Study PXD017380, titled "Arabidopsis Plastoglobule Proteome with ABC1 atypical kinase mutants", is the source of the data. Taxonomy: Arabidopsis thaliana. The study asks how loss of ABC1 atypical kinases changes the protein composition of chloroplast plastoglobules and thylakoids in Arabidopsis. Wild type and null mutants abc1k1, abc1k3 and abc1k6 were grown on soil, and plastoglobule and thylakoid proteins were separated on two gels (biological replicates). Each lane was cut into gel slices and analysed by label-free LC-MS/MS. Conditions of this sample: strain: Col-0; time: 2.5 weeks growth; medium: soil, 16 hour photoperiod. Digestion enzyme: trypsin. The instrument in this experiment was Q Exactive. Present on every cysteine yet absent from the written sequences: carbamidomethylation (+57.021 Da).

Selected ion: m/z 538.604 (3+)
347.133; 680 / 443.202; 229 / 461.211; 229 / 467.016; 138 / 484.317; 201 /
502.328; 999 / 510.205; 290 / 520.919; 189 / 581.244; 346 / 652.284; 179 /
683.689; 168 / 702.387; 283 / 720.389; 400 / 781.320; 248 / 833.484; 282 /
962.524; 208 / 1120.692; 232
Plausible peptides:
#1 MTNFASKNKAAQM(ox)R: tentative
#2 M(ox)TNFASKNKAAQMR: speculative
Precursor neutral mass: 1612.790 Da
Peak identities (first sequence):
b3 347.133
b6 652.284
y6 720.389
y8 962.524